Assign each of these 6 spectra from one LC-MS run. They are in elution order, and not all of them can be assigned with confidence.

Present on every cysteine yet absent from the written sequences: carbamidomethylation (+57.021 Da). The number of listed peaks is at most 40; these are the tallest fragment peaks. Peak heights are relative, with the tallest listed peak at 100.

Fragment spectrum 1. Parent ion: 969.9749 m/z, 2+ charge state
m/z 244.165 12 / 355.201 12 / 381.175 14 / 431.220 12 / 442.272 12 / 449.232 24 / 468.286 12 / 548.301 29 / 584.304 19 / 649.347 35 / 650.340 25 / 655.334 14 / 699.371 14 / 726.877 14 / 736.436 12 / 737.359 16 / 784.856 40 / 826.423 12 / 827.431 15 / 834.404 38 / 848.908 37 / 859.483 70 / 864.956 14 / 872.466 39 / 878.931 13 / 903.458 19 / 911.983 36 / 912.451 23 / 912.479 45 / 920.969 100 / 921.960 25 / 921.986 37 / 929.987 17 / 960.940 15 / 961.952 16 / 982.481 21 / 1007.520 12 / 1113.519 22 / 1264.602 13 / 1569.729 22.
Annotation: 920.969 (parent-H3PO4 2+), 859.483 (y8), 784.856 (y14 2+), 848.908 (y15 2+), 649.347 (y6), 548.301 (y5), 449.232 (y4), 1113.519 (y10), 982.481 (b9-H3PO4), 431.220 (y4-H2O), 468.286 (b4), 826.423 (b7)
Call: LEKPETQSS(+79.97)PITVQSSK 80% / LEKPETQS(+79.97)SPITVQSSK 20%
The doubt is over which residue is modified.
From protein: Integrator complex subunit 12 (INTS12, Q96CB8) | Position in protein: 120-136

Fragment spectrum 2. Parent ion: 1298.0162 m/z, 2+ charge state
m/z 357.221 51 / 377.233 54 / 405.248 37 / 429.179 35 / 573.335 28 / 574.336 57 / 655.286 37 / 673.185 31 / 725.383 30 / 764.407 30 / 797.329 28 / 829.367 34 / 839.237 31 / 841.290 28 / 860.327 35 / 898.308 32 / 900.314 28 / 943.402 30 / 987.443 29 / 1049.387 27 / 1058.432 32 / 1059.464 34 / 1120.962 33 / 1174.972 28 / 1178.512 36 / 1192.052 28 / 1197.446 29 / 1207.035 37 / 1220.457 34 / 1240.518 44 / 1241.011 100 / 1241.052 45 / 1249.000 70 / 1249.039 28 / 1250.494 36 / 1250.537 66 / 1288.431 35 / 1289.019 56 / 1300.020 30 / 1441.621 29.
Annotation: none made
Call: unassigned

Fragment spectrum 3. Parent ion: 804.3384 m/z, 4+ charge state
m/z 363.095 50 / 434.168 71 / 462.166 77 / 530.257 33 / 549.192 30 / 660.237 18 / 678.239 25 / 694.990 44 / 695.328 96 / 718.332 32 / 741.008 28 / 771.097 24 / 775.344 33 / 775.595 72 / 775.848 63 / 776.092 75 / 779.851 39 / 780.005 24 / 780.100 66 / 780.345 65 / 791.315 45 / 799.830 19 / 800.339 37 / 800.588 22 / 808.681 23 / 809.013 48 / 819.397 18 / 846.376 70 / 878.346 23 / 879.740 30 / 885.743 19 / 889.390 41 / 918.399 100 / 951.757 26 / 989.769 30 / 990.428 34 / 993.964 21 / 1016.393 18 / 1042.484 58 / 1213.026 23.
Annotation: 918.399 (y23 3+), 695.328 (y17 3+ isotope), 462.166 (b4), 434.168 (a4), 846.376 (y21 3+), 780.100 (parent-H3PO4 4+ isotope), 780.345 (parent-H3PO4 4+ 2nd isotope), 363.095 (b3), 809.013 (y20 3+ isotope), 791.315 (b7), 694.990 (y17 3+), 889.390 (y22 3+), 779.851 (parent-H3PO4 4+), 530.257 (y4), 549.192 (b5), 989.769 (y25 3+), 678.239 (b6), 878.346 (b8), 808.681 (y20 3+), 799.830 (parent-H2O 4+), 660.237 (b6-H2O)
Call: CSDVSELSSS(+79.97)PPGPYHQEPYVCKPEER 60% / CSDVSELSS(+79.97)SPPGPYHQEPYVCKPEER 15% / CSDVSELSSSPPGPYHQEPY(+79.97)VCKPEER 5%
The doubt is over which residue is modified.

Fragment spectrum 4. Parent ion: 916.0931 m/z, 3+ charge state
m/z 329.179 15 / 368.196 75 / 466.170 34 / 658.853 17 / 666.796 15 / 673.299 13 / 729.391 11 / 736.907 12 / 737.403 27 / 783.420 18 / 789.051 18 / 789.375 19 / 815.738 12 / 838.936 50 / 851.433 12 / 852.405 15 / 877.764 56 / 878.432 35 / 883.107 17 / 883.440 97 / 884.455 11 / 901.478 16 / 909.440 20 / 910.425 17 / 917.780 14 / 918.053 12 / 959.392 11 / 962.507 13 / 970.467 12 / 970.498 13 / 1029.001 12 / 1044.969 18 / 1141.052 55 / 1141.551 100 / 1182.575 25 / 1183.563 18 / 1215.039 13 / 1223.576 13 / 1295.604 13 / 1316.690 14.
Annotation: 1141.551 (y22 2+ isotope), 883.440 (parent-H3PO4 3+), 368.196 (b4-H3PO4), 1141.052 (y22 2+), 466.170 (b4), 1182.575 (y23-H3PO4 2+), 658.853 (y14 2+), 910.425 (parent-NH3 3+), 901.478 (y18 2+), 329.179 (y3-H2O), 666.796 (b12-H3PO4 2+), 1316.690 (y14), 736.907 (y15 2+)
Call: ANVT(+79.97)PQS(+79.97)SSELRPTTTAALASGVEAK 35% / ANVT(+79.97)PQSS(+79.97)SELRPTTTAALASGVEAK 20%
The doubt is over which residue is modified.

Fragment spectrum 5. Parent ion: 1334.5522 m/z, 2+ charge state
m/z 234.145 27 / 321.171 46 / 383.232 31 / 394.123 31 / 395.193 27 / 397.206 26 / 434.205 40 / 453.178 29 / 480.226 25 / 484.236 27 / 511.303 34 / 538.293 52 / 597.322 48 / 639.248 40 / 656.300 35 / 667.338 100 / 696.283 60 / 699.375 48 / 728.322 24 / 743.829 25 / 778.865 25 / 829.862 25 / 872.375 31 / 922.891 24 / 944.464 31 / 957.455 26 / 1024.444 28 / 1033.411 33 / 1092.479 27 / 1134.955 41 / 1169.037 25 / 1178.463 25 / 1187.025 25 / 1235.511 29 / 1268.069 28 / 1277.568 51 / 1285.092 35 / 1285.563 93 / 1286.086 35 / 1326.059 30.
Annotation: 667.338 (b6), 1285.563 (parent-H3PO4 2+), 538.293 (b5), 597.322 (y5), 321.171 (y3), 872.375 (b15-H3PO4 2+), 383.232 (b4-H2O), 1326.059 (parent-NH3 2+), 234.145 (y2), 484.236 (y4)
Call: SLLSHEFQDETDT(+79.97)EEETLYSSK 40% / SLLSHEFQDET(+79.97)DTEEETLYSSK 25% / SLLSHEFQDETDTEEET(+79.97)LYSSK 20%
The doubt is over which residue is modified.
From protein: Carboxypeptidase D (CPD, O75976) | Position in protein: 1358-1379

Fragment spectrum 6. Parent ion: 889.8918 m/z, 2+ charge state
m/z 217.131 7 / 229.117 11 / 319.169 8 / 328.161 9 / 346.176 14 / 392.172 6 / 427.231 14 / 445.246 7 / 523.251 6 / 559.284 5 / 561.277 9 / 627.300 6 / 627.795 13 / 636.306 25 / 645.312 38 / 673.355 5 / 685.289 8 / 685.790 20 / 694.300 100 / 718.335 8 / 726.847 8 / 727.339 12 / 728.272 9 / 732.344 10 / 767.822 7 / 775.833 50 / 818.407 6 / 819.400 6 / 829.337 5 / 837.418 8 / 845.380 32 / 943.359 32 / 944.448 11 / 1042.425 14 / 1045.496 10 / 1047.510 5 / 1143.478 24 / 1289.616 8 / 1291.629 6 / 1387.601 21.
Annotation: 694.300 (y12 2+), 775.833 (y13 2+), 645.312 (y12-H3PO4 2+), 943.359 (y8), 845.380 (y8-H3PO4), 636.306 (b5), 1143.478 (y10), 1387.601 (y12), 685.790 (y12-NH3 2+), 346.176 (PFT internal), 1042.425 (y9), 229.117 (b2), 944.448 (y9-H3PO4), 1045.496 (y10-H3PO4), 728.272 (y6), 561.277 (y5), 685.289 (y12-H2O 2+), 1289.616 (y12-H3PO4), 726.847 (y13-H3PO4 2+), 319.169 (y3), 445.246 (PFTV internal), 523.251 (y10-H3PO4 2+), 818.407 (b7-H2O), 559.284 (PFTVN internal)
Call: DLYPFTVNTS(+79.97)NQGSR 95%
Modifications: phosphorylation on S10 | Formula: C73H112N21O29P | Monoisotopic mass: 1777.7672 Da | From protein: Dedicator of cytokinesis protein 10 (DOCK10, Q96BY6) | Position in protein: 1223-1237 | Stretches of unproven order: D1-L2, P4-F5, N8-T9, N11-Q12, G13-R15

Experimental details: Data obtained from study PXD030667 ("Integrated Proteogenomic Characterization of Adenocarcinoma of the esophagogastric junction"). The sample was prepared from Homo sapiens. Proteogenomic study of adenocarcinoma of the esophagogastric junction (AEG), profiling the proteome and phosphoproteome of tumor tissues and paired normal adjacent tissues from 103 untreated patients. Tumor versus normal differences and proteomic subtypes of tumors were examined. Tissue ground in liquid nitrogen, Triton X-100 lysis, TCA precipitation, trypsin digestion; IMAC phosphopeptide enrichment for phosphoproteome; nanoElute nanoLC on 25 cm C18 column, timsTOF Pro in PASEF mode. Proteolytic enzyme: trypsin.